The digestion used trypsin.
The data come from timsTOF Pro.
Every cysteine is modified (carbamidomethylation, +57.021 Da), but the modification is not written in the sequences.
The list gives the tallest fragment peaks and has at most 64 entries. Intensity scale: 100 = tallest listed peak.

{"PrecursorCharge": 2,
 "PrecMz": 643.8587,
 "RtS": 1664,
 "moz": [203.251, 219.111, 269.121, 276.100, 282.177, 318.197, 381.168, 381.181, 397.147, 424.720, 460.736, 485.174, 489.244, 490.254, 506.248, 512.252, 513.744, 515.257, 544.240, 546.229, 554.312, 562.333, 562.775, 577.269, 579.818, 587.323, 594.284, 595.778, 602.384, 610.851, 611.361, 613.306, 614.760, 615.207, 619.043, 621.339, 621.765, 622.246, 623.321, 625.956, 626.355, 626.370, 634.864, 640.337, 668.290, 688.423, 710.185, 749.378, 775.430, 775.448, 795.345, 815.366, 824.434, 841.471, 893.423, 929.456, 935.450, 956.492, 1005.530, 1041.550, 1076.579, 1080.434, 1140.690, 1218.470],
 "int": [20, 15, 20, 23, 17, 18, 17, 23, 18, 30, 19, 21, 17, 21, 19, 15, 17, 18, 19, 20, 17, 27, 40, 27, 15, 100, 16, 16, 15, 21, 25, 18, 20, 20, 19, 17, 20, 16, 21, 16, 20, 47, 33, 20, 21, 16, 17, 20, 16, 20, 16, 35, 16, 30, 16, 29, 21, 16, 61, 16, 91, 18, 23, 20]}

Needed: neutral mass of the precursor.
Taking the proton mass 1.00728 off the m/z and then multiplying by 2 gives 1285.703 Da.

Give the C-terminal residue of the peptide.
K (lysine).

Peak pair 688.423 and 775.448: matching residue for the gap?
Peak-to-peak difference 87.025; matches serine (S), residue mass 87.032.

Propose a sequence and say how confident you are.
LPATESTVEIVK, probability 99%

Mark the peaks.
| m/z | ion |
|---|---|
| 282.177 | b3 |
| 587.323 | y11++ |
| 634.864 | precursor-H2O++ |
| 688.423 | y6 |
| 775.448 | y7 |
| 1005.530 | y9 |
| 1041.550 | b10 |
| 1076.579 | y10 |

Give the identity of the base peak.
m/z 587.323 is due to y11++, that is, the last 11 residues (PATESTVEIVK), charge 2+.

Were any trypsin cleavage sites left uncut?
None.

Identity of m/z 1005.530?
That peak, m/z 1005.530, is y9: the last 9 residues (TESTVEIVK), charge 1+.

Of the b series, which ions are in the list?
b3 and b10.